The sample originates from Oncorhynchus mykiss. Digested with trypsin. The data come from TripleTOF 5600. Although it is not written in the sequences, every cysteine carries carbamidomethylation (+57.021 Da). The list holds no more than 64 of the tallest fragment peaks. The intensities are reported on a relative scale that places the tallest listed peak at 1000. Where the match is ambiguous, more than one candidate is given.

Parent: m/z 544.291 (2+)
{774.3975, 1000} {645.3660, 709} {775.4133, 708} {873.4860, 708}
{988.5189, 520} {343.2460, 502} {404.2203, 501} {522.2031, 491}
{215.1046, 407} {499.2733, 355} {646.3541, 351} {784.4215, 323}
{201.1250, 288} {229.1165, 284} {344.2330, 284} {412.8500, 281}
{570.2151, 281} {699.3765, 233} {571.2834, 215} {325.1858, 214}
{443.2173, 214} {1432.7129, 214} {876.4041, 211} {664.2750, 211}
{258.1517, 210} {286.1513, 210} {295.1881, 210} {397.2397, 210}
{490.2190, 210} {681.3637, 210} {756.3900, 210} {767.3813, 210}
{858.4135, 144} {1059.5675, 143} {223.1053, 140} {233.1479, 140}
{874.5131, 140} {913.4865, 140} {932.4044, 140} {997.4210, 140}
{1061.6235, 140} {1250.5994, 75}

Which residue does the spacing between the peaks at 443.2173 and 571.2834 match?
The interval measures 128.0661 and matches glutamine (Q), residue mass 128.0586.

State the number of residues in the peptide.
Its length is 9 residues.

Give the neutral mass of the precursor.
Using (m/z − 1.00728) × 2, the mass is 1086.567 Da.

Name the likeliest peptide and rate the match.
#1 VDVEQITQR: confident, 99%

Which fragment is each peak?
215.1046: b2
286.1513: y2-NH3
404.2203: y3
443.2173: b4
571.2834: b5
645.3660: y5
756.3900: y6-H2O
767.3813: b7-H2O
774.3975: y6
873.4860: y7
913.4865: b8
988.5189: y8

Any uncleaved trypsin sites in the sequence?
No missed sites.

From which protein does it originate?
Eukaryotic translation initiation factor 4 gamma, 1a (A0A8C7NSJ1), residues 1667 to 1675; it is shared, with other genes numbering 18.

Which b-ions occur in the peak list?
b2, b4, b5 and b8.